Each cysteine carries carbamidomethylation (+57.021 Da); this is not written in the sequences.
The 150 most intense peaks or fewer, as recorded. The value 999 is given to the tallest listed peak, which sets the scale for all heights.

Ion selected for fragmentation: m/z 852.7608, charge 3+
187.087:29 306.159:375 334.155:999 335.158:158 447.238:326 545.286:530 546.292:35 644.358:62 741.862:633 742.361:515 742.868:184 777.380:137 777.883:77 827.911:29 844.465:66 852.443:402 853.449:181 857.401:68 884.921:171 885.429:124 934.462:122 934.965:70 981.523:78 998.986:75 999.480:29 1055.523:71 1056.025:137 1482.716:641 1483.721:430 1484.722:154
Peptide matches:
1) FWLLEVNTAPGMTDHSLVPMAAR (prob. 99%)
PTMs: none
Elemental formula: C115H178N30O32S2
Calculated monoisotopic mass: 2555.2665 Da
Mass error: -2.3 ppm
Matched intensity: 90%
Cleavages seen: 12 of 22
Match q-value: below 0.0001
Source protein: D-alanine--D-alanine ligase B (ddlB, Q88N74)
Residues: 274-296
Organism: Pseudomonas putida
Neutral mass: 2555.261 Da
Peak assignments:
* 306.16 = a2
* 334.16 = b2
* 335.16 = b2 isotope
* 447.24 = b3
* 545.29 = y5
* 546.29 = y5 isotope
* 644.36 = y6
* 741.86 = y14 2+
* 742.36 = y14 2+ isotope
* 742.87 = y14 2+ 2nd isotope
* 777.38 = y15 2+
* 777.88 = y15 2+ isotope
* 827.91 = y16 2+
* 844.47 = y8
* 884.92 = y17 2+
* 885.43 = y17 2+ isotope
* 934.46 = y18 2+
* 934.97 = y18 2+ isotope
* 981.52 = y9
* 998.99 = y19 2+
* 999.48 = y19 2+ isotope
* 1055.52 = y20 2+
* 1056.03 = y20 2+ isotope
* 1482.72 = y14
* 1483.72 = y14 isotope
* 1484.72 = y14 2nd isotope

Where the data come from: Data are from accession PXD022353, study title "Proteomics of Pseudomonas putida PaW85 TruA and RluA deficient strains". The sample is from Pseudomonas putida KT2440. Sample conditions: strain: PaW85 (KT2440 isogenic); material: whole cells; genotype: rluA deletion; medium: M9 glucose + casamino acids; time: mid-log phase. Digested with trypsin. Which instrument? LTQ Orbitrap XL.